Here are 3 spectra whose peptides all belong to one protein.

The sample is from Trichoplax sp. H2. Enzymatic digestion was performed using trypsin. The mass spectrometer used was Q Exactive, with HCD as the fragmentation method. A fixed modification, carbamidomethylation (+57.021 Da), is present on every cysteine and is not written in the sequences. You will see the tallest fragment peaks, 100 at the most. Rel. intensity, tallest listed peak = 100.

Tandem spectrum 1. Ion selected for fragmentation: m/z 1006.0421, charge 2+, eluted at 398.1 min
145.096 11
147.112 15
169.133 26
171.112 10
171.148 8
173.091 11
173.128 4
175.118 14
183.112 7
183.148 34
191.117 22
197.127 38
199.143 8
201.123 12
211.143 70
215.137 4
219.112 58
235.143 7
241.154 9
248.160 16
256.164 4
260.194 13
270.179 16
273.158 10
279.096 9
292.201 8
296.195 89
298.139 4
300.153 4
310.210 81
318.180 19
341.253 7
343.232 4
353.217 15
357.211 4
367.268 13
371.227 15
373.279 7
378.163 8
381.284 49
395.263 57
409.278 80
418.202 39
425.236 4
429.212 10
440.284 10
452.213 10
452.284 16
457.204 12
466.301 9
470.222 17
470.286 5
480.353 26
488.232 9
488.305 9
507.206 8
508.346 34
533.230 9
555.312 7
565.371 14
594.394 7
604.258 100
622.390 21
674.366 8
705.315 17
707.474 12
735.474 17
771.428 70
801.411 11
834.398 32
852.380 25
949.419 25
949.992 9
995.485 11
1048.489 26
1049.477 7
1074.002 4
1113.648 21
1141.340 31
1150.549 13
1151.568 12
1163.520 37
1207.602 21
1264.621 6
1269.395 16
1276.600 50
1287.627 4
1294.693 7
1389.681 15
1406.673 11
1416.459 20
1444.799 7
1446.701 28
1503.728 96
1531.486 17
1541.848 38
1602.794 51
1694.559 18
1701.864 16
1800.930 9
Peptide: LPVVVGGLLDVDCGEDIIK [secure, 99%]
Interpreted peaks:
1503.728: y14
296.195: internal PVV
310.210: b3
409.278: b4
211.143: b2
395.263: internal PVVV
1602.794: y15
1276.600: y11
381.284: a4
1163.520: y10
508.346: b5
183.148: a2
834.398: y7
1446.701: y13
480.353: a5
1048.489: y9
949.419: y8
622.390: b7
735.474: b8
1701.864: y16
452.284: internal PVVVG
147.112: y1
1389.681: y12
565.371: b6
260.194: y2
707.474: a8
488.305: y4
1800.930: y17
674.366: y6
292.201: b3-H2O
594.394: a7
373.279: y3
256.164: internal VVG

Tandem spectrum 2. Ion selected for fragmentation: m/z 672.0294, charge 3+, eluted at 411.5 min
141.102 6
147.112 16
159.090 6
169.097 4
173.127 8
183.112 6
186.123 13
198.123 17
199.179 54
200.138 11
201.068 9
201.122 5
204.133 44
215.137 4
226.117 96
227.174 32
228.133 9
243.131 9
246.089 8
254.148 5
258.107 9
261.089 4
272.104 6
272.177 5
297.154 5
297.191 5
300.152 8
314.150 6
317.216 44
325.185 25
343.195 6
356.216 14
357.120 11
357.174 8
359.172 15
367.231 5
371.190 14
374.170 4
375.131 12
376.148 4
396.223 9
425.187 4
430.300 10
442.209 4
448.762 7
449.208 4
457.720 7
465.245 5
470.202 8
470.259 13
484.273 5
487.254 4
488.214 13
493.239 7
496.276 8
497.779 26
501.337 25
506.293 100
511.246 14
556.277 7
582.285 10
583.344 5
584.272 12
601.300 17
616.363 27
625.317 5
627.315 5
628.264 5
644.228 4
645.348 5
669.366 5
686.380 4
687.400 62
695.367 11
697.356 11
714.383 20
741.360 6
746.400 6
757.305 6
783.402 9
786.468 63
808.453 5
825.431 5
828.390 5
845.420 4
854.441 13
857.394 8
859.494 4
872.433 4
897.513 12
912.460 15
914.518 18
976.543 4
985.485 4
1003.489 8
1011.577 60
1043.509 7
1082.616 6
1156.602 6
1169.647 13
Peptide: LLEMNLMSAPQVADAILGK [secure, 99%]
Interpreted peaks:
506.293: y10++
226.117: internal PQ
786.468: y8
687.400: y7
1011.577: y10
199.179: a2
317.216: y3
204.133: y2
227.174: b2
616.363: y6
497.779: y10-NH3++
501.337: y5
325.185: internal PQV
714.383: b6
914.518: y9
601.300: b5
198.123: internal PQ-CO
147.112: y1
359.172: internal MNL
356.216: b3
511.246: internal PQVAD
371.190: internal ADAI
186.123: y2-H2O
1169.647: y12
488.214: internal LEMN
375.131: internal EMN
584.272: b5-NH3
697.356: b6-NH3
200.138: internal NL-CO
357.120: internal EMN-H2O
582.285: internal PQVADA
430.300: y4
228.133: internal NL
258.107: internal ADA
243.131: internal LE
396.223: internal APQV
357.174: internal VADA
246.089: internal MN
1003.489: b9
300.152: internal DAI
448.762: y9-H2O++
141.102: internal AP-CO
1082.616: y11
828.390: b7-NH3
297.154: internal APQ
845.420: b7
487.254: b4
169.097: internal AP
985.485: b9-H2O
374.170: internal LEM
215.137: internal LE-CO
261.089: internal EM

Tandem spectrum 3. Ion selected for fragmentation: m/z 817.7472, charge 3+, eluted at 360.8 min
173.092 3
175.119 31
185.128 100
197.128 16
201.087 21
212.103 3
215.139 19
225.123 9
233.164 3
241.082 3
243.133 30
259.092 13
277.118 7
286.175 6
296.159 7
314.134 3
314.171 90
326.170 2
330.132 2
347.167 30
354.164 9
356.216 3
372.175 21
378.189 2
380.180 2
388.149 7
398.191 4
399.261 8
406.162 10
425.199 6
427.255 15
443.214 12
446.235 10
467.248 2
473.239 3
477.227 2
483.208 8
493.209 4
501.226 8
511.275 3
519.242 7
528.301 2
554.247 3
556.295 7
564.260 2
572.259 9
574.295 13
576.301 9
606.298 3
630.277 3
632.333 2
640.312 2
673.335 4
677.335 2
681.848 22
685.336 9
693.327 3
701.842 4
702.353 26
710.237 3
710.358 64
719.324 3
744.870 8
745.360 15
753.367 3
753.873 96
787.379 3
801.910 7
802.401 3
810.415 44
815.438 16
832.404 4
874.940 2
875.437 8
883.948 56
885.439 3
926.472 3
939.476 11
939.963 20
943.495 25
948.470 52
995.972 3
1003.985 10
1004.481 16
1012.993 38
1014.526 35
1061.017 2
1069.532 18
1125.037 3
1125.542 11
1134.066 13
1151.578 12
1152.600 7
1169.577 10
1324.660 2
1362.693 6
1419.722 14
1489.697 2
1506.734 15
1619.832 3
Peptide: LAELEEFISGPNHAQIQQVGDR [secure, 99%]
Interpreted peaks:
185.128: b2
753.873: y14++
314.171: b3
710.358: y13++
883.948: y16++
948.470: y17++
810.415: y15++
1012.993: y18++
1014.526: y9
175.119: y1
347.167: y3
243.133: internal EL
702.353: y6
943.495: y8
681.848: y12++
201.087: internal AE
372.175: internal ELE
939.963: y17-NH3++
215.139: internal EL-CO
1069.532: y19++
1004.481: y18-NH3++
815.438: y7
745.360: y14-NH3++
427.255: b4
1506.734: y14
1419.722: y13
1134.066: y20++
574.295: y5
259.092: internal EE
443.214: internal AELE
1151.578: y10
939.476: b17++
1125.542: y20-NH3++
1003.985: y18-H2O++
406.162: internal EEF
446.235: y4
1169.577: y21++
225.123: internal EL-H2O
685.336: b6
576.301: y10++
354.164: internal ELE-H2O
744.870: y14-H2O++
875.437: b16++
399.261: a4
556.295: b5
388.149: internal EEF-H2O
801.910: y15-NH3++
519.242: internal LEEF
277.118: internal EF
296.159: b3-H2O
1362.693: y12
286.175: a3
832.404: b7
673.335: y12-NH3++
701.842: y13-NH3++
173.092: internal AE-CO
241.082: internal EE-H2O
1619.832: y15
926.472: y8-NH3
212.103: internal PN
1125.037: y20-H2O++
1061.017: y19-NH3++
1489.697: y14-NH3
528.301: a5
874.940: y16-H2O++

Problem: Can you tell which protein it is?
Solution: Clathrin heavy chain (TRIADDRAFT_51044, B3SAN9, Trichoplax adhaerens).